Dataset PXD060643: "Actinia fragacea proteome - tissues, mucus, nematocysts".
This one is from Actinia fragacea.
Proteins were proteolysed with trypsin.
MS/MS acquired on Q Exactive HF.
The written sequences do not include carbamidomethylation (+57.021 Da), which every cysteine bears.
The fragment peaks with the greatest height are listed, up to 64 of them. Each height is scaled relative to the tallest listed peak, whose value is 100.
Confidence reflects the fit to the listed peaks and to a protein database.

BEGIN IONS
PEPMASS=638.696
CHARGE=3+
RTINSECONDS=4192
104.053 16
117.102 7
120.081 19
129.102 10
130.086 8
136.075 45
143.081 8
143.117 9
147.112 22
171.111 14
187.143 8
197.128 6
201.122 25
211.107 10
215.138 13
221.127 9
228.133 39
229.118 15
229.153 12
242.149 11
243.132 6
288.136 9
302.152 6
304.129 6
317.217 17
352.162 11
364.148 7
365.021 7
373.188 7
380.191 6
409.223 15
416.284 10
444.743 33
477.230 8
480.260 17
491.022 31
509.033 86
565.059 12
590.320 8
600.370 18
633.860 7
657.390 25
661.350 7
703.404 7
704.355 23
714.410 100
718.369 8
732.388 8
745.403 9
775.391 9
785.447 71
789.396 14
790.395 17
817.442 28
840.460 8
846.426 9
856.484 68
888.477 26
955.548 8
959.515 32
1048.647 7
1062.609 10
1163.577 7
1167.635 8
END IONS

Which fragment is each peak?
147.112 = y_1 +K | 317.217 = y_3 +GI | 416.284 = y_4 +V | 600.370 = y_6 +PS | 657.390 = y_7 +G | 714.410 = y_8 +G | 785.447 = y_9 +A | 856.484 = y_10 +A | 955.548 = y_11 +V | 228.133 = b_2 +VQ | 704.355 = b_6 | 817.442 = b_7 +L | 888.477 = b_8 +A | 959.515 = b_9 +A | 129.102 = y_1-18 | 130.086 = y_1-17 | 211.107 = b_2-17 | 143.081 = internal AA | 143.117 = internal AV-28 | 171.111 = internal AV | 215.138 = internal IE-28 | 242.149 = internal QI | 243.132 = internal IE | 364.148 = internal EYA | 477.230 = internal IEYA | 136.075 = imm. Y

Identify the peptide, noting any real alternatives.
VQIEYALAAVAAGGPSVGIK (99%)

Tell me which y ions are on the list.
y1, y3, y4, y6, y7, y8, y9, y10 and y11.

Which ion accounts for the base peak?
The identity of the m/z 714.410 peak is y_8: the last 8 residues (GGPSVGIK), charge 1+.

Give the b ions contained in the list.
b2, b6, b7, b8 and b9.